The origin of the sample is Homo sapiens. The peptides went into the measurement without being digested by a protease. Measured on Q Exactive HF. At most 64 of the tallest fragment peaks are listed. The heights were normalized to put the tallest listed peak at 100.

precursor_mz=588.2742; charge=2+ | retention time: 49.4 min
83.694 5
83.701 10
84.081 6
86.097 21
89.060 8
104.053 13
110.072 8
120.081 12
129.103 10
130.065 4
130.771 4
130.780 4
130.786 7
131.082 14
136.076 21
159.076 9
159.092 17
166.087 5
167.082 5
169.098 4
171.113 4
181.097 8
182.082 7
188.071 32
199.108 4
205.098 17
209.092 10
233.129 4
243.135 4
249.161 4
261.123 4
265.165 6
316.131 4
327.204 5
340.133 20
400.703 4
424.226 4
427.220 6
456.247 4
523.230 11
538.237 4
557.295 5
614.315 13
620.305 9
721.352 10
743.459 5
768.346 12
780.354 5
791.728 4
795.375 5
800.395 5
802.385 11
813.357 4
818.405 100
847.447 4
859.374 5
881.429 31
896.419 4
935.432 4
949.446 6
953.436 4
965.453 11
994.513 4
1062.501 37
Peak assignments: 205.10 -> y1; 620.31 -> y5; 721.35 -> y6; 818.41 -> y7; 949.45 -> y8; 800.40 -> y7-H2O; 400.70 -> y7-H2O^2; 209.09 -> b2-H2O; 340.13 -> b3-H2O; 538.24 -> b5-H2O; 795.38 -> b7-H2O; 896.42 -> b8-H2O; 953.44 -> b9-H2O; 199.11 -> a2; 327.20 -> PTK internal; 456.25 -> PTKE internal; 557.30 -> PTKET internal; 614.32 -> PTKETG internal; 84.08 -> immonium K-NH3; 104.05 -> immonium M; 159.09 -> immonium W
Ranked matches: {"EPMPTKETGW": "near certain, 99%"}
PTMs: none | Elemental formula: C52H78N12O17S | Explained intensity: 40% | Source protein: Serine/threonine-protein phosphatase 6 regulatory subunit 3 (PPP6R3, Q5H9R7) | Location: 711-720 | Protein's organism: Homo sapiens | Residues whose order the peaks leave open: E1-P2, K6-G9
Likely also present: LPYNQQHLY, 2+, precursor 588.30. Ions: 182.08 -> y1; 802.39 -> y6; 881.43 -> b7; 965.45 -> y7; 994.51 -> b8; 1062.50 -> y8